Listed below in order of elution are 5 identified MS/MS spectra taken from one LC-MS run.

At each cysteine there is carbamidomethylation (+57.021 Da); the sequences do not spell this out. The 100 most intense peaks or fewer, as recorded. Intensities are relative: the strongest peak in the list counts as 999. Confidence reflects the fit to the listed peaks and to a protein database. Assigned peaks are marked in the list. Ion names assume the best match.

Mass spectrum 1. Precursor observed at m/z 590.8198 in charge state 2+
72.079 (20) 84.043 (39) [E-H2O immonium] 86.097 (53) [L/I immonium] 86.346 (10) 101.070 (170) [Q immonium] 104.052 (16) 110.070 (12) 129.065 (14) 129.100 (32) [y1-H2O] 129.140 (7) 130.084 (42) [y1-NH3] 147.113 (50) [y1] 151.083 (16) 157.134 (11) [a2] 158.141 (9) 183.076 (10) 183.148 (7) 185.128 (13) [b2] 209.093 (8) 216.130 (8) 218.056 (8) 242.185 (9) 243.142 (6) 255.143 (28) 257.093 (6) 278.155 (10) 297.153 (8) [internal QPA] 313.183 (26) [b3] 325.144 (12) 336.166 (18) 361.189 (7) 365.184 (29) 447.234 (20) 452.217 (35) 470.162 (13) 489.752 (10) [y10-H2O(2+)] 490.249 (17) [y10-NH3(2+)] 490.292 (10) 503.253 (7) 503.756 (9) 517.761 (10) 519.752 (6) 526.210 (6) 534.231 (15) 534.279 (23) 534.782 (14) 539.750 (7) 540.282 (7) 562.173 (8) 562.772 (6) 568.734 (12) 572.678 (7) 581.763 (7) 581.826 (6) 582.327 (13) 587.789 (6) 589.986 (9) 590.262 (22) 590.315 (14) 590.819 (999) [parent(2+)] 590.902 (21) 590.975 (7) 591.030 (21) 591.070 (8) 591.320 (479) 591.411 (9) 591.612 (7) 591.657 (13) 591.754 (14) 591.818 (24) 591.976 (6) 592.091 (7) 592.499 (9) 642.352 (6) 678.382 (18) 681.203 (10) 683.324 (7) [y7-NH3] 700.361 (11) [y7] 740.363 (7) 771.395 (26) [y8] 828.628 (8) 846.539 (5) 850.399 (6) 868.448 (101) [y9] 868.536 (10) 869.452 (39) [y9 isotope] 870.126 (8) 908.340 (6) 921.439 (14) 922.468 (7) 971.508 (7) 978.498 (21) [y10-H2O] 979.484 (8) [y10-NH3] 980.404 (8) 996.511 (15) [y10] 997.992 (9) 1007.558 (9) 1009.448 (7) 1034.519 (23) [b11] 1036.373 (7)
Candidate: ALQPAAGEAPQK (prob. 0.90)
Modified residues: none
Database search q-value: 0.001
Stretches of unproven order: A1-L2, A6-Q11

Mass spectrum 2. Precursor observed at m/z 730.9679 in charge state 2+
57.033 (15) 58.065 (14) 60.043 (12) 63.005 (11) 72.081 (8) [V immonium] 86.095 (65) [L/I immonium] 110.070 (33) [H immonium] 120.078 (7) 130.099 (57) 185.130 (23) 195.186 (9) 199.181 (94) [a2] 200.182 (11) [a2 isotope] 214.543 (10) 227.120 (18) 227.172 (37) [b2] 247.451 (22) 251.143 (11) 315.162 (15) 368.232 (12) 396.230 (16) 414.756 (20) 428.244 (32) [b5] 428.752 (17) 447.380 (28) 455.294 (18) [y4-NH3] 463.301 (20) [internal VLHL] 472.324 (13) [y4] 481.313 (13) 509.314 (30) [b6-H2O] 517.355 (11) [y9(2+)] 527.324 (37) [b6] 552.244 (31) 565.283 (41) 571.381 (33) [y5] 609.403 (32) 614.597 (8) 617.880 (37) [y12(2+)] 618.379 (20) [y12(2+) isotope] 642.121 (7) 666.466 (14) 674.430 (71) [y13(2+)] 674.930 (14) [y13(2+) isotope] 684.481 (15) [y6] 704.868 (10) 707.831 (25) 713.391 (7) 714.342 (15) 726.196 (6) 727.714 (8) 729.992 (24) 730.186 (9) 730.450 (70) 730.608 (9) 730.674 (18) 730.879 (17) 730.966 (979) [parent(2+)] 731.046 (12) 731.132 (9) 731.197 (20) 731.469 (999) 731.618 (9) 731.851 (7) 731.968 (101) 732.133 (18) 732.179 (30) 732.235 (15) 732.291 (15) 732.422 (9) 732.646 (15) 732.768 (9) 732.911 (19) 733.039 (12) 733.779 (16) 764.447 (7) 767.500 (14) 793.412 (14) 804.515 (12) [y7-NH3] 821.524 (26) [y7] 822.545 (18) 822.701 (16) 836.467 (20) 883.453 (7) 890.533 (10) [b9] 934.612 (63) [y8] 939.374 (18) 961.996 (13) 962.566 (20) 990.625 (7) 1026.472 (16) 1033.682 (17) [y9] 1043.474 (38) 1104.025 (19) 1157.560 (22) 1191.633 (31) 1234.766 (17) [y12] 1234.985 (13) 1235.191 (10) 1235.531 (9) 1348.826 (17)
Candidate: ILGGSVLHLVLALR (prob. 0.99)
Modified residues: none
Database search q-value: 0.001
Stretches of unproven order: G3-S5, L11-R14

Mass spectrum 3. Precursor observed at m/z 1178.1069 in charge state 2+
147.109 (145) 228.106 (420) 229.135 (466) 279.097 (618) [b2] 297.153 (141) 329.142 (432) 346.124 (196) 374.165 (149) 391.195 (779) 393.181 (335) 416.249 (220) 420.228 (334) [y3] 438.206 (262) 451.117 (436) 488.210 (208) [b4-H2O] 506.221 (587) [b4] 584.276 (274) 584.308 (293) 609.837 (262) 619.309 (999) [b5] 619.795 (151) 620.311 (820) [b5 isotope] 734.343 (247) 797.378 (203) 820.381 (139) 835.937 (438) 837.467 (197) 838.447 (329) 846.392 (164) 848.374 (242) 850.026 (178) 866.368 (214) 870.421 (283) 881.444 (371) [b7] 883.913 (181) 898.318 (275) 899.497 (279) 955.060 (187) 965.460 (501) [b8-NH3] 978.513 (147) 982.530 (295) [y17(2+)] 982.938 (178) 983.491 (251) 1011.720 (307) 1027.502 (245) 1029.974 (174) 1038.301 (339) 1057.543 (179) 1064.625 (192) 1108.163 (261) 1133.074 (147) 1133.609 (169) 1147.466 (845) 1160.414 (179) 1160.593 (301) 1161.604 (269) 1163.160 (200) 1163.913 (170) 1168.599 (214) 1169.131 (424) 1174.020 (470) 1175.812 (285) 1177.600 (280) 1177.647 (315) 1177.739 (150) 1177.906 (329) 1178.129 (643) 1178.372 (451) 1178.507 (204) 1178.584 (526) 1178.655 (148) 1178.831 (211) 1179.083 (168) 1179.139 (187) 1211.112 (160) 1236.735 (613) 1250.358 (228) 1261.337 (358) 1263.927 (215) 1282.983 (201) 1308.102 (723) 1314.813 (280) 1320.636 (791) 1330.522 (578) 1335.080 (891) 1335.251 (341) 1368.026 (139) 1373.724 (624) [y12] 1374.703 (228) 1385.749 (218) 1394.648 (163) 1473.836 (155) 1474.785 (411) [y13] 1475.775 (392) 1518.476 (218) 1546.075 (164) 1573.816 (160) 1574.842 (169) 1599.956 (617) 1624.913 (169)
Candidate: DYLNLYVTPTLLEGLTELCK (prob. 0.99)
Modified residues: only the fixed ones
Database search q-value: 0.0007
Stretches of unproven order: D1-Y2, Y6-V7, P9-E17, L18-K20

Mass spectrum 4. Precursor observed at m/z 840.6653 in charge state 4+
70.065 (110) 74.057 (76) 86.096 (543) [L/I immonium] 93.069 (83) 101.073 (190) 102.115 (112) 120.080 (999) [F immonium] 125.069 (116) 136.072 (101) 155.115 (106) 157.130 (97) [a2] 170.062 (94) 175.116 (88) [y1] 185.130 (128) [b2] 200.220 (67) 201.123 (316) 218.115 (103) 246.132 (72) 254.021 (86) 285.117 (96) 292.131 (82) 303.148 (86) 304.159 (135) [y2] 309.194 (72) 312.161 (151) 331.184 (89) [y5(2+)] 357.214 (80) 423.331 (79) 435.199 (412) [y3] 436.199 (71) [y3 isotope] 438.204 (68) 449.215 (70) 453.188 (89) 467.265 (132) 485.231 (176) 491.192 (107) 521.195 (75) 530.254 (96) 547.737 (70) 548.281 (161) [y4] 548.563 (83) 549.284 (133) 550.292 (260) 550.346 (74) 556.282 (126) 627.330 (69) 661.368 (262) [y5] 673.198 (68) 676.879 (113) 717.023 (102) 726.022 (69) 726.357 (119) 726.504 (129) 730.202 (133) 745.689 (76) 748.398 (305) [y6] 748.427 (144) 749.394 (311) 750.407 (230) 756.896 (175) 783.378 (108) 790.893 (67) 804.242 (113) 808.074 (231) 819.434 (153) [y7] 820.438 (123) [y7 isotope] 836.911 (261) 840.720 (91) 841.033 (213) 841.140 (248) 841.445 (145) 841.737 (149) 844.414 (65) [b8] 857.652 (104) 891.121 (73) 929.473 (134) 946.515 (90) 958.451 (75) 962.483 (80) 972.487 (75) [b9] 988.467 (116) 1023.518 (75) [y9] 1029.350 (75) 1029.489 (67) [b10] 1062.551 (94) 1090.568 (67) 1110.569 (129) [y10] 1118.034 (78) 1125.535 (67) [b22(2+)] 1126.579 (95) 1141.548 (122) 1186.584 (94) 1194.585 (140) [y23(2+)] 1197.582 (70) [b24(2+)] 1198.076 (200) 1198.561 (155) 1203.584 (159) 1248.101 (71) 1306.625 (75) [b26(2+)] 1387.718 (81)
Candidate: LADLCTGLQGFLIFHSFGGGTGSGFASLLMER (prob. 0.90)
Modified residues: only the fixed ones
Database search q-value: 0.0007
Stretches of unproven order: L1-A2, D3-L8, F11-G22

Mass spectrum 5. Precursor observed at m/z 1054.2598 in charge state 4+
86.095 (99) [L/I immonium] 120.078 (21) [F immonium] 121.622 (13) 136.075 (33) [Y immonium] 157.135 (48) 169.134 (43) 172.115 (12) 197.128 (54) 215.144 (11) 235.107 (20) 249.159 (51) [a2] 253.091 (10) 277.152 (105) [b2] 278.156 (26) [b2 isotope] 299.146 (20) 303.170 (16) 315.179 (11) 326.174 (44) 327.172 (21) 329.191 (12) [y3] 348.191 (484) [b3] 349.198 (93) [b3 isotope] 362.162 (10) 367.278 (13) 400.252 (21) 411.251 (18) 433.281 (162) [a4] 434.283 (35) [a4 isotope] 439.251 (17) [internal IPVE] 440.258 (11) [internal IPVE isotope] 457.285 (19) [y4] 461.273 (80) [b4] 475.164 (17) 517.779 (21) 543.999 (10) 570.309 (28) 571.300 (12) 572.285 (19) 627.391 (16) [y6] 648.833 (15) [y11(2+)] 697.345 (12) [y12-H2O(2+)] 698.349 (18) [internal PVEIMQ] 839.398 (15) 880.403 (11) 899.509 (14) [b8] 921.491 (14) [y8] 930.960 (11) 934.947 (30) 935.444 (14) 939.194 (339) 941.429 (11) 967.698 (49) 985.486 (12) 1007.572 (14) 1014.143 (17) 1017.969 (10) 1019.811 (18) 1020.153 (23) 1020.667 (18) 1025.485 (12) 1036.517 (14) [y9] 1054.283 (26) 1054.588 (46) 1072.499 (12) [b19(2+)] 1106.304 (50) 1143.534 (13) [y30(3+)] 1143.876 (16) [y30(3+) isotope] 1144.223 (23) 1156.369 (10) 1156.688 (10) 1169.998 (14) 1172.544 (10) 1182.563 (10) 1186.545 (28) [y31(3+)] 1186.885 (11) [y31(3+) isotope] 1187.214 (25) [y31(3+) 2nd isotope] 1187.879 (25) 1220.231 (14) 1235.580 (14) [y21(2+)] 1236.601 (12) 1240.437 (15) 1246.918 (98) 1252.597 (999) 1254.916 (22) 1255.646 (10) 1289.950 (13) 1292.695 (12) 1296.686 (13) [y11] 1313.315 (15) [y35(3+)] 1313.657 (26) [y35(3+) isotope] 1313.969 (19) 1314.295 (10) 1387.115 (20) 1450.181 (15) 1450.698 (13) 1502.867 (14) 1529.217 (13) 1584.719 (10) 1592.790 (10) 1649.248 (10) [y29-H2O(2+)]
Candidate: IYAIPVEIMQGTGEELFDHIVSCISDFLDYMGIKGPR (prob. 0.90)
Modified residues: only the fixed ones
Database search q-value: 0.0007
Stretches of unproven order: I1-Y2, P5-V6, M9-L16, F17-H19, I20-D26, F27-L28, Y30-M31, G32-I33, G35-R37

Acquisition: Source organism: Equus caballus. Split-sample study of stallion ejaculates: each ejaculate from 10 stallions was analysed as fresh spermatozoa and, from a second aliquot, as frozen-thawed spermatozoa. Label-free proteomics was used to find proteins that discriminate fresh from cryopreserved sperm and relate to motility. The sample: material: spermatozoa; method: reversed-phase UHPLC, positive ESI, Q-TOF, auto MS/MS, label-free. Enzymatic digestion was performed using trypsin. Frag. method: CID.